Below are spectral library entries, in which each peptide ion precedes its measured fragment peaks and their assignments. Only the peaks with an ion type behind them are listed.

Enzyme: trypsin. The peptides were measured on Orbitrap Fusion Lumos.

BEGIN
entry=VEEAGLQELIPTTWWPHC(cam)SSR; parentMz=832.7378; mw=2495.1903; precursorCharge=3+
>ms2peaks
(159.091,9) (W immonium)
(171.113,3) (internal GL)
(201.123,16) (a2)
(229.118,18) (b2)
(242.149,5) (internal LQ)
(243.132,4) (internal EL)
(258.108,12) (internal QE)
(282.144,6) (internal PTT-H2O)
(299.169,3) (internal GLQ)
(300.153,5) (internal PTT)
(323.638,3) (y5²⁺)
(353.181,5) (internal LQE-H2O)
(358.161,8) (b3)
(371.192,15) (internal LQE)
(428.213,3) (internal GLQE)
(486.230,4) (internal PTTW)
(509.212,4) (y4)
(646.275,4) (y5)
(726.300,3) (y6-NH3)
(743.324,69) (y6)
(856.398,4) (b8)
(929.400,23) (y7)
(969.489,2) (b9)
(1115.486,15) (y8)
(1216.527,7) (y9)
(1317.569,5) (y10)
(1414.630,100) (y11)
(1527.698,8) (y12)
END
ID confidence: very high

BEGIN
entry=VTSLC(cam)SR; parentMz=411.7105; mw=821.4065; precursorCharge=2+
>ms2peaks
(133.043,8) (C(cam) immonium)
(158.092,8) (y1-NH3)
(173.128,40) (a2)
(175.119,22) (y1)
(183.112,8) (b2-H2O)
(201.123,17) (b2)
(262.150,4) (y2)
(405.154,13) (y3-NH3)
(422.181,26) (y3)
(535.264,22) (y4)
(604.292,4) (y5-H2O)
(605.275,5) (y5-NH3)
(622.296,100) (y5)
(705.340,5) (y6-H2O)
(723.345,64) (y6)
END
ID confidence: very high